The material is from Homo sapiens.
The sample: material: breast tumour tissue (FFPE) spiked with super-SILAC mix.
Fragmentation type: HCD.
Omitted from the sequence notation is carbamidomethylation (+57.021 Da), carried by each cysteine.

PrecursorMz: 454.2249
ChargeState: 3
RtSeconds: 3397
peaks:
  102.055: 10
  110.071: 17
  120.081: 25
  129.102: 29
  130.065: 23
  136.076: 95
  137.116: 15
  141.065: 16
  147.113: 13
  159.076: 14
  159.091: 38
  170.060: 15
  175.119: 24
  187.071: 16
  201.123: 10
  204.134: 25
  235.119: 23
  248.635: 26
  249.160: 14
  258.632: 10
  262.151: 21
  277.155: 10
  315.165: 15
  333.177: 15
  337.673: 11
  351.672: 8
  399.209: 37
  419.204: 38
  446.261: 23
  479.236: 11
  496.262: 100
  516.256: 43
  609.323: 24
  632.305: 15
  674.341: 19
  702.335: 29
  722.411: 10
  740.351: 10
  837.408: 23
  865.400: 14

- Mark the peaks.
  110.071 -> imm(H); 120.081 -> imm(F); 136.076 -> imm(Y); 159.091 -> imm(W); 175.119 -> y1; 235.119 -> PH internal; 248.635 -> y4++; 258.632 -> b4++; 262.151 -> y2; 351.672 -> b5++; 399.209 -> y3; 419.204 -> FRD internal; 479.236 -> y4-NH3; 496.262 -> y4; 516.256 -> b4; 632.305 -> y9++; 674.341 -> a5; 702.335 -> b5; 837.408 -> a6; 865.400 -> b6

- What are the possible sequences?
  PFRDWYPHSR
Posterior probability: 99%
Other possibilities: none

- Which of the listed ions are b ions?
  b4, b5 and b6.

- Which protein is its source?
  Heat shock protein beta-1 (HSPB1, P04792), residues 18 to 27.

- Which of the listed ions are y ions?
  y1, y2, y3, y4 and y9.

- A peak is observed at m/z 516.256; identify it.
  Identity of m/z 516.256: b4 - the first 4 residues (PFRD), charge 1+.